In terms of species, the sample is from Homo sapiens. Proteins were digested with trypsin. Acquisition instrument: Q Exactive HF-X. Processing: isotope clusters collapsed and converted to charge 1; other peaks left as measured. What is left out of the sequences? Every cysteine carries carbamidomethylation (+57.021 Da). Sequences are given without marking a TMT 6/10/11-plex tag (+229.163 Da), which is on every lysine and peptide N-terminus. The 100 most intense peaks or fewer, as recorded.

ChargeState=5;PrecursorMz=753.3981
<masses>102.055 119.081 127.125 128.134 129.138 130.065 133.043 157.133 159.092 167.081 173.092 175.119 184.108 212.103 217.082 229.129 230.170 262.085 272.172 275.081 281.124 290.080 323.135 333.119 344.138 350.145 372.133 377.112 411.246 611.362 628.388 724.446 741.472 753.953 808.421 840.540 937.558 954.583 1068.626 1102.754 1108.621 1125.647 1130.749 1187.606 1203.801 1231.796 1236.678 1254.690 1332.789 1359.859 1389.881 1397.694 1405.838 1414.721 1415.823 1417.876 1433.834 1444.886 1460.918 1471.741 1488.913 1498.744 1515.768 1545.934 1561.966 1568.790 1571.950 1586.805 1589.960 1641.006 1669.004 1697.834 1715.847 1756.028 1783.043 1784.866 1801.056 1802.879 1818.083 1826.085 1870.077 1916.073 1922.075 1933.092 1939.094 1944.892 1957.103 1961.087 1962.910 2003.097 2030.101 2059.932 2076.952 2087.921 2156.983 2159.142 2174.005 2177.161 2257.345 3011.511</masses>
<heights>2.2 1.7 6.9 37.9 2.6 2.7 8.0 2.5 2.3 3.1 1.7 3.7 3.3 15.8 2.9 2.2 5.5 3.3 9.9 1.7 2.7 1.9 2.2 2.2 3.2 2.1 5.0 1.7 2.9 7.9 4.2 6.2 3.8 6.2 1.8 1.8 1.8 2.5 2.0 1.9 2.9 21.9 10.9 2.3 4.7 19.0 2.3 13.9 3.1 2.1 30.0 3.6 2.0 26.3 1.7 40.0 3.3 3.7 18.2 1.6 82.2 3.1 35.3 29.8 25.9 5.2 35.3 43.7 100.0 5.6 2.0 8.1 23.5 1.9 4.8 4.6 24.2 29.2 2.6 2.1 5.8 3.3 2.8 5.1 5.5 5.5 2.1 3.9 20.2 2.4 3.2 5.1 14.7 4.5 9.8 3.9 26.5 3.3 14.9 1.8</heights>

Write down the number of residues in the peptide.
A total of 27 residues.

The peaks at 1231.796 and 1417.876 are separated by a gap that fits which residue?
Here the gap is 186.080, a match for tryptophan (W) with its residue mass of 186.079.

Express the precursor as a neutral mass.
By the relation M = (m/z − 1.00728) × 5, M is 3761.954 Da.

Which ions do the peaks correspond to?
imm E = 102.055 | reporter ion = 127.125 | reporter ion = 128.134 | reporter ion = 129.138 | imm C(cam) = 133.043 | imm W = 159.092 | int(AT) = 173.092 | y1 = 175.119 | int(PN-CO) = 184.108 | int(PN) = 212.103 | int(SE) = 217.082 | intact tag = 230.170 | int(TC) = 262.085 | y2 = 272.172 | int(NC) = 275.081 | int(CE) = 290.080 | int(PNC) = 372.133 | int(CSE) = 377.112 | y3-NH3 = 411.246 | y5-NH3 = 611.362 | y5 = 628.388 | y6-NH3 = 724.446 | y6 = 741.472 | y7 = 840.540 | y8-NH3 = 937.558 | y8 = 954.583 | y9 = 1068.626 | a4 = 1102.754 | y10-NH3 = 1108.621 | y10 = 1125.647 | b4 = 1130.749 | a5 = 1203.801 | b5 = 1231.796 | y11-H2O = 1236.678 | y11 = 1254.690 | a6 = 1389.881 | y12-NH3 = 1397.694 | y12 = 1414.721 | b6 = 1417.876 | a7 = 1460.918 | b7 = 1488.913 | y13-NH3 = 1498.744 | y13 = 1515.768 | a8 = 1561.966 | y14-H2O = 1568.790 | b8-H2O = 1571.950 | y14 = 1586.805 | b8 = 1589.960 | b9-H2O = 1669.004 | y15-H2O = 1697.834 | y15 = 1715.847 | b10-H2O = 1783.043 | y16-H2O = 1784.866 | b10 = 1801.056 | y16 = 1802.879 | a11 = 1933.092 | y17-H2O = 1944.892 | b11 = 1961.087 | y17 = 1962.910 | b12-H2O = 2030.101 | y18-NH3 = 2059.932 | y18 = 2076.952 | y19-NH3 = 2156.983 | b13-H2O = 2159.142 | y19 = 2174.005 | b13 = 2177.161

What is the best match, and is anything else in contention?
KKGETWATPNCSEATCEGNNVISLRPR, probability 99%